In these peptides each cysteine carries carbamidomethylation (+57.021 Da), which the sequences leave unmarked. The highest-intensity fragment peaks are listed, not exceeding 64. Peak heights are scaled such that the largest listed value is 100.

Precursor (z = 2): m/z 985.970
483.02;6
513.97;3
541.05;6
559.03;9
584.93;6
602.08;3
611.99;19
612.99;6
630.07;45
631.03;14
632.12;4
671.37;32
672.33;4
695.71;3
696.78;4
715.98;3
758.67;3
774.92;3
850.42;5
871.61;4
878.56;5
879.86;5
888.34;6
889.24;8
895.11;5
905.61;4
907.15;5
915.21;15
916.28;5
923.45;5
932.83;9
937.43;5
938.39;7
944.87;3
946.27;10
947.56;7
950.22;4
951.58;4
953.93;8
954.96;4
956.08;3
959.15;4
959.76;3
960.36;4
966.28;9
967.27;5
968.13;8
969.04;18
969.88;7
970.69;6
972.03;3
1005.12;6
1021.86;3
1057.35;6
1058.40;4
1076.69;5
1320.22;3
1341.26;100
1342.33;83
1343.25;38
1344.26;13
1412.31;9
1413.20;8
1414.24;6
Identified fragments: 1341.26 -> y(15), 671.37 -> y(15)^2, 1412.31 -> y(16) +A, 915.21 -> y(20)^2, 559.03 -> b(6), 630.07 -> b(7) +A, 895.11 -> b(10) +PPA, 966.28 -> b(11) +A, 541.05 -> b(6)-H2O, 611.99 -> b(7)-H2O, 602.08 -> a(7), 612.99 -> b(7)-H2O isotope, 631.03 -> b(7) isotope, 967.27 -> b(11) isotope, 1342.33 -> y(15) isotope, 1413.20 -> y(16) isotope
Potential peptides:
1. AAEESAAPPAATEGEASAAAAK, probability 0.90
Formula: C81H131N23O34
Theoretical neutral mass: 1969.9229 Da
Explained intensity: 56%
Bonds covered: 5 of 21
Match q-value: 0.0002
Precursor neutral mass: 1969.925 Da
Stretches of unproven order: E3-A6, P8-A10, T12-K22

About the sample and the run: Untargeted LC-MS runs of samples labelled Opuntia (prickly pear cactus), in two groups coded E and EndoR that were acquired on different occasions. Protease for the digest: trypsin. How were the ions fragmented? By CID. Fragment m/z values are accurate only to about 0.5.